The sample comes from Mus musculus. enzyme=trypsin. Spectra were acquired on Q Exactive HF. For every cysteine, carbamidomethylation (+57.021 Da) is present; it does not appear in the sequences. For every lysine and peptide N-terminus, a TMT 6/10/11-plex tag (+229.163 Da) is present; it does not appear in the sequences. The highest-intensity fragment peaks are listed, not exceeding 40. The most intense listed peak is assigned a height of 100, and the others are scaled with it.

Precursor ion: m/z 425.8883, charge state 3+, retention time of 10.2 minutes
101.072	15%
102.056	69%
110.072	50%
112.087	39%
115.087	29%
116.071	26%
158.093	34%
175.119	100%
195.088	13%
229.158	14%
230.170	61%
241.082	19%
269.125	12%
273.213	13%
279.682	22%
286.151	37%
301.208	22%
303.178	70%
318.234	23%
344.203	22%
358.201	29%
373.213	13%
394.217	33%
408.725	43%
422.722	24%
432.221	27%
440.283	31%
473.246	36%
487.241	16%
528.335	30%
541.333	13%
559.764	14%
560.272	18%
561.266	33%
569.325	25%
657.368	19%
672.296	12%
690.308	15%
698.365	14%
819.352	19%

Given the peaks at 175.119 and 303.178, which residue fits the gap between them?
Subtraction gives 128.059, which matches the residue mass of glutamine (Q) (128.059).

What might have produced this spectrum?
1. AREEEEQR [confident]

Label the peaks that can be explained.
- immonium Q, 101.072
- immonium E, 102.056
- immonium R-NH3, 112.087
- y1-NH3, 158.093
- y1, 175.119
- b2 2+, 229.158
- tag ion, 230.170
- a1, 273.213
- y2-NH3, 286.151
- b1, 301.208
- y2, 303.178
- b4 2+, 358.201
- b5 2+, 422.722
- y3, 432.221
- b2-NH3, 440.283
- b6 2+, 487.241
- y4, 561.266
- b3-NH3, 569.325
- y5-H2O, 672.296
- y5, 690.308
- b4-NH3, 698.365
- y6, 819.352

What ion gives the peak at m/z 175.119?
m/z 175.119 is due to y1, that is, the last residue (R), charge 1+.

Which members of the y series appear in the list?
y1, y2, y3, y4, y5 and y6.